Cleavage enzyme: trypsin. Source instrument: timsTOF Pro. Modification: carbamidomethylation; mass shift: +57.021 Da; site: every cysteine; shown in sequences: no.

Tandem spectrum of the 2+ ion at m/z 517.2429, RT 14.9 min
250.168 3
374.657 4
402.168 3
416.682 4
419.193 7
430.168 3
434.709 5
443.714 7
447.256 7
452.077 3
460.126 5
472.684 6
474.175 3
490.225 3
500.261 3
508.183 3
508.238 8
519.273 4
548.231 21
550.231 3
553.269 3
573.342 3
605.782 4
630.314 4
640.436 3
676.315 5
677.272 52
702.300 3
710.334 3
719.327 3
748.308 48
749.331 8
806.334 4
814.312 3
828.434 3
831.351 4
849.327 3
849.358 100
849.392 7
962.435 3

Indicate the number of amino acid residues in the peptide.
Length: 9 residues.

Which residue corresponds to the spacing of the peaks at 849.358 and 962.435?
Observed difference: 113.077. Matching residue: leucine or isoleucine (L/I). Residue mass: 113.084.

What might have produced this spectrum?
{"AITAEERDE": "almost certain"}

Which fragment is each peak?
374.657 -> y6++; 402.168 -> y3-NH3; 419.193 -> y3; 434.709 -> b8-H2O++; 443.714 -> b8++; 508.238 -> prec-H2O++; 548.231 -> y4; 677.272 -> y5; 748.308 -> y6; 831.351 -> y7-H2O; 849.358 -> y7; 962.435 -> y8

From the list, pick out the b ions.
b8.

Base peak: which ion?
Ion: y7. m/z: 849.358. Corresponds to the last 7 residues (TAEERDE), charge 1+.

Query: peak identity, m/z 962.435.
The peak at m/z 962.435 is y8: the last 8 residues (ITAEERDE), charge 1+.